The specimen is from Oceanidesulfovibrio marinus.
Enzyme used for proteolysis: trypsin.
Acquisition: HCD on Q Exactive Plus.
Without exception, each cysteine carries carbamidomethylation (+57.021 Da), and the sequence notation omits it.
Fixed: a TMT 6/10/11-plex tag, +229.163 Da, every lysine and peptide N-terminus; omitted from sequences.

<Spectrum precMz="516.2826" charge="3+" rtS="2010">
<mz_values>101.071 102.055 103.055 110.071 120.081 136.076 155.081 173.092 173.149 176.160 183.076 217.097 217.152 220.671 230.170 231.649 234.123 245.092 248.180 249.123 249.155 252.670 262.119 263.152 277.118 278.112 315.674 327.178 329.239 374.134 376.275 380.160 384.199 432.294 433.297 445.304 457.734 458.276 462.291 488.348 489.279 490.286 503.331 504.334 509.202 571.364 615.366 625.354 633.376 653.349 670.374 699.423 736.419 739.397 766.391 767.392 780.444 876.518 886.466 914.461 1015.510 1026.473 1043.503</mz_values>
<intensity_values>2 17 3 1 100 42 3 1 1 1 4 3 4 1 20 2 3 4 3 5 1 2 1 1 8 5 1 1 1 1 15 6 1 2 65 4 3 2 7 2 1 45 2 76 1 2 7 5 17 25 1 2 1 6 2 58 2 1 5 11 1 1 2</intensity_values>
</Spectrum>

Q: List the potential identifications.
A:
  PYYNFEAGK	99%

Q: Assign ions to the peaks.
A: {"120.081": "imm(F)", "504.334": "y3", "433.297": "y2", "767.392": "b4", "490.286": "b2", "136.076": "imm(Y)", "653.349": "b3", "230.170": "intact tag", "102.055": "imm(E)", "633.376": "y4", "376.275": "y1", "914.461": "b5", "277.118": "int. FE", "615.366": "y4-H2O", "462.291": "a2", "739.397": "a4", "249.123": "int. FE-CO", "886.466": "a5", "625.354": "a3", "278.112": "int. YN", "217.152": "y2++", "234.123": "int. NF-CO", "1043.503": "b6", "252.670": "y3++", "780.444": "y5", "262.119": "int. NF", "1026.473": "b6-NH3", "1015.510": "a6"}